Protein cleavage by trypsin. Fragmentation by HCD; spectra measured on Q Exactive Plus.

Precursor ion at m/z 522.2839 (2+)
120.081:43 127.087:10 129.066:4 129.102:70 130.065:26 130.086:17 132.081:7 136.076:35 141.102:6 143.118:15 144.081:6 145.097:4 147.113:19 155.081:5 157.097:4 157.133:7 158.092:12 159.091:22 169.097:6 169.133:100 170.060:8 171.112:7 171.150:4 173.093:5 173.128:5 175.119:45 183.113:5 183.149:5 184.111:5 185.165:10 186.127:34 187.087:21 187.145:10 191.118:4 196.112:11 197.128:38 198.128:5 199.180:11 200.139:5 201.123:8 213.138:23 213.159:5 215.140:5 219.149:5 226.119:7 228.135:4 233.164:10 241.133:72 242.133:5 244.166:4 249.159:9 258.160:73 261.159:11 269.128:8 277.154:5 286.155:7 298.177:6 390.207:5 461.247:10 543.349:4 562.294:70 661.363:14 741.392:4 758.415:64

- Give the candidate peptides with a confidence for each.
  WVPVTAQSR
Assignment confidence: confident, 99%
Next best: none

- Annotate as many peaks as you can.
  158.09 [y1-NH3], 159.09 [immonium W], 175.12 [y1], 258.16 [a2], 286.16 [b2], 298.18 [int PVT], 390.21 [y3], 461.25 [y4], 562.29 [y5], 661.36 [y6], 741.39 [y7-NH3], 758.42 [y7]

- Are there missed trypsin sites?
  Missed sites: 0.